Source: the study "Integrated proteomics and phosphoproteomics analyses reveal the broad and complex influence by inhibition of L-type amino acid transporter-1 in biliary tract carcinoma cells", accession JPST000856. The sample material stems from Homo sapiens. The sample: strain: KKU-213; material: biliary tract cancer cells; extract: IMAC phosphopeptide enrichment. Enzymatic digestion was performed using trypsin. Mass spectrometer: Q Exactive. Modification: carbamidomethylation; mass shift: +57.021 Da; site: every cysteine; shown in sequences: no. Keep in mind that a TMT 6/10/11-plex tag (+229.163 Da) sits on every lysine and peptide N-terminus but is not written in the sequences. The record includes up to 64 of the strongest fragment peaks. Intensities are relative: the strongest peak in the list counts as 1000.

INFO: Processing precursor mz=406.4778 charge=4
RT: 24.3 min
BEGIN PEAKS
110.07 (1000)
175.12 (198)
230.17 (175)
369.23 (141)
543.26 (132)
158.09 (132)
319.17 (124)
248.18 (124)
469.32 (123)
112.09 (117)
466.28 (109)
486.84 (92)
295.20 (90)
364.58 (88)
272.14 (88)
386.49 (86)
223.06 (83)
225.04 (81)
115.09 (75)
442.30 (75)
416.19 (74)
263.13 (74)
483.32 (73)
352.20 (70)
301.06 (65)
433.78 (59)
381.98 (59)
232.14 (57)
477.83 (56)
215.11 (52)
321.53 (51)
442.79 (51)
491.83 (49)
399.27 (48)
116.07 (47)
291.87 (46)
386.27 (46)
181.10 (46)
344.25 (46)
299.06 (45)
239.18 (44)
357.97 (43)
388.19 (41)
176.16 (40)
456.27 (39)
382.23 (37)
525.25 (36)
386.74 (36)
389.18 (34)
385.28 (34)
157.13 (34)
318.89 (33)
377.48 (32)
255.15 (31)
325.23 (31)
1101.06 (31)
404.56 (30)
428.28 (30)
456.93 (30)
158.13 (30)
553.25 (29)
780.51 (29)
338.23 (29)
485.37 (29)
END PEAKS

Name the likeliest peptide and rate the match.
RKAS[Phospho]VHSSGR (99%)

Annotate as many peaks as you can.
110.07 (Imm-H), 112.09 (Imm-R-17), 158.09 (y1-17), 175.12 (y1), 215.11 (y2-17), 230.17 (tag ion), 232.14 (y2), 263.13 (y5-18^2), 272.14 (y5^2), 319.17 (y3), 381.98 (parent-98^4), 382.23 (parent-98^4 iso1), 386.27 (b1), 388.19 (y4-18), 389.18 (y4-17), 399.27 (b3-17^2), 442.30 (b4-98^2), 491.83 (b5-98^2), 525.25 (y5-18), 543.26 (y5)

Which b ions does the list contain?
b1.

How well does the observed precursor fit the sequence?
The error is +0.1 ppm, given a calculated m/z of 406.4778.

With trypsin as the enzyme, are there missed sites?
2 missed, following R1 and K2.